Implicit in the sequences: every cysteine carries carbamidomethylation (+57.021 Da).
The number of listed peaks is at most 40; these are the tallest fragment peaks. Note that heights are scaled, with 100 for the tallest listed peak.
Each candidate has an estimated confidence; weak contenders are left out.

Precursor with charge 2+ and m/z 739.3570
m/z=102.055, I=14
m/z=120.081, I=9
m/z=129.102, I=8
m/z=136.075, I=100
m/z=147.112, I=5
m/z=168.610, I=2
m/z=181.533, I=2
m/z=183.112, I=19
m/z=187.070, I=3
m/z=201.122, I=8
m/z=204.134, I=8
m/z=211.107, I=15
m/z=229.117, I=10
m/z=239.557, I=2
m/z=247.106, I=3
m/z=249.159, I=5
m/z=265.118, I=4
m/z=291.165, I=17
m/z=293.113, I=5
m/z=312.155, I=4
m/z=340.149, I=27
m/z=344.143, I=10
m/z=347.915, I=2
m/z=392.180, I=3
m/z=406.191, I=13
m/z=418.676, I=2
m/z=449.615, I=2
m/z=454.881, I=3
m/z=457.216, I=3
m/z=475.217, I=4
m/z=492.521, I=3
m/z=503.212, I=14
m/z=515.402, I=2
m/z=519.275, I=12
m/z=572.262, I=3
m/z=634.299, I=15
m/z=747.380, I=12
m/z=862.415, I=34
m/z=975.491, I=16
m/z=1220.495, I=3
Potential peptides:
  [-17.0265]-QVEYLDLDLDSGK | near certain
Calculated monoisotopic mass: 1476.6984 Da
Error: +0.7 ppm
Bond coverage: 11 of 12
Precursor neutral mass: 1476.699 Da
What each peak is:
102.055  immonium E
129.102  y1-H2O
136.075  immonium Y
147.112  y1
183.112  a2
201.122  internal VE-CO
204.134  y2
211.107  b2
229.117  internal VE
265.118  internal EY-CO
291.165  y3
293.113  internal EY
312.155  a3
340.149  b3
344.143  internal DLD
392.180  internal VEY
406.191  y4
475.217  a4
503.212  b4
519.275  y5
634.299  y6
747.380  y7
862.415  y8
975.491  y9

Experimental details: The sample is from Homo sapiens. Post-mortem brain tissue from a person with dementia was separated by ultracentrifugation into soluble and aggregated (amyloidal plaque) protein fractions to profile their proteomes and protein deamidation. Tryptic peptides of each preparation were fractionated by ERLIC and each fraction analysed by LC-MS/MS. Experimental condition: run type: fraction series; material: post-mortem brain tissue; clinical group: dementia; fraction: ERLIC fraction 19. Peptides were generated by digestion with trypsin. Frag. method: HCD.